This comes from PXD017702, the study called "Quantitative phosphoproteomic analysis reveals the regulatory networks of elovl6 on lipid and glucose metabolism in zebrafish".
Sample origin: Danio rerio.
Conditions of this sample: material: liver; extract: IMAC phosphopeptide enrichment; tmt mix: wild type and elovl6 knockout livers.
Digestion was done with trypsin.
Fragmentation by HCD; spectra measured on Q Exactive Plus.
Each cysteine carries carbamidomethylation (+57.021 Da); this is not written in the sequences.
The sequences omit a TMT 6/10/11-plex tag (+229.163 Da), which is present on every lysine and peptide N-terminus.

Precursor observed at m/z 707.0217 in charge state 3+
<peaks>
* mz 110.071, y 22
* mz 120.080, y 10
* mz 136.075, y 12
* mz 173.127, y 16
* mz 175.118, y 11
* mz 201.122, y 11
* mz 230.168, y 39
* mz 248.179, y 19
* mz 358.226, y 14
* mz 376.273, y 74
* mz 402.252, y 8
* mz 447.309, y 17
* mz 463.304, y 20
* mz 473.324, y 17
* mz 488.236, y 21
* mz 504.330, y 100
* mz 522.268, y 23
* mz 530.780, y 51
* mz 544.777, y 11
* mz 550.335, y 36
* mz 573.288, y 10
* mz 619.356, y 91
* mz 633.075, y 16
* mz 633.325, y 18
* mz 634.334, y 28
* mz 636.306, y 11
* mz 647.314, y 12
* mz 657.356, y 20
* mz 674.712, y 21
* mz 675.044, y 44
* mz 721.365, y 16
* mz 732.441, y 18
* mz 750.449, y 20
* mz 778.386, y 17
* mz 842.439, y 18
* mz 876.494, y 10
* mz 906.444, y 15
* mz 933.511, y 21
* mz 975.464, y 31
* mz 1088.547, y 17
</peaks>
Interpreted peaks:
376.273: y1 +K
447.309: y2 +A
504.330: y3 +G
619.356: y4 +D
732.441: y5 +L
876.494: y7 +GS
933.511: y8 +G
358.226: b1 +Q
634.334: b3 +FE
721.365: b4 +S
778.386: b5 +G
906.444: b6 +Q
975.464: b7-H3PO4
1088.547: b8-H3PO4
173.127: SL-CO internal
201.122: SL internal
120.080: Imm-F
230.168: intact tag
Candidates:
  QFESGQS(+79.97)LGGSLDGAK | 99%
Modified residues: phosphorylation on S7
Chemical formula: C82[13C]8H146N21[15N]2O33P
Bond coverage: 12 of 15
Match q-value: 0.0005
Species: Danio rerio
Observed mass: 2118.043 Da
Order taken from the database: F2-E3, S7-L8, G10-S11